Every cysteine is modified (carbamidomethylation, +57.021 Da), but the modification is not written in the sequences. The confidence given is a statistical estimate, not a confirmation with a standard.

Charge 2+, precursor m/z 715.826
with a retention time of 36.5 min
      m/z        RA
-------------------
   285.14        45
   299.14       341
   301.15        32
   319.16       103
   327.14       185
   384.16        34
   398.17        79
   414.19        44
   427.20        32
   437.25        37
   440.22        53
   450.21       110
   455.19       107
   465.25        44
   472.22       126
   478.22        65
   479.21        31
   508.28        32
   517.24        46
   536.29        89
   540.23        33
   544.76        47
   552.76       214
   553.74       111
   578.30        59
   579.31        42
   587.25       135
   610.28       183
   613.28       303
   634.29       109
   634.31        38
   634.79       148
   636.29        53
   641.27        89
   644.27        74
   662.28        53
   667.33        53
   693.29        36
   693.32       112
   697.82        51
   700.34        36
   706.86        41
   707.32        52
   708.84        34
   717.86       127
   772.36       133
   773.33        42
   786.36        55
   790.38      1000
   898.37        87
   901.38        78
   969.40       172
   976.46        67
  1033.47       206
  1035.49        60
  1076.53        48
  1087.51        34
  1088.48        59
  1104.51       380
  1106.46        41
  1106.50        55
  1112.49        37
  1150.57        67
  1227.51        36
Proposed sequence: YYAGWPDKMN[Deamidated]GK (0.98)
Modified residues: deamidation on N10
Elemental formula: C66H91N15O19S
Calculated mass: 1429.6336 Da
Peaks accounted for: 790.38 is y7, 1104.51 is y10, 299.14 is a2, 613.28 is a5, 552.76 is y10 2+, 1033.47 is y9, 327.14 is b2, 634.79 is y11 2+ iso1, 587.25 is int(PDKMN[Deamidated]), 772.36 is y7-H2O, 472.22 is int(PDKM), 693.32 is y6, 450.21 is y4, 634.29 is y11 2+, 455.19 is b4, 319.16 is y3, 641.27 is b5, 398.17 is b3, 644.27 is int(PDKMN[Deamidated]G), 976.46 is y8, 578.30 is y5, 707.32 is parent-NH3 2+, 517.24 is y9 2+, 1112.49 is b9, 1227.51 is b10, 1087.51 is y10-NH3, 427.20 is a4, 301.15 is y3-H2O

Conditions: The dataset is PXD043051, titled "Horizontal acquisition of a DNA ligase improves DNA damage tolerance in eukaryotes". The specimen is from Adineta vaga. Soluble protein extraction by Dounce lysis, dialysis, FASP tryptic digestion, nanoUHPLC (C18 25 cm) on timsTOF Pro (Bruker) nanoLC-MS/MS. The sample: material: whole animal soluble protein extract. The protease here was trypsin. Run on timsTOF Pro.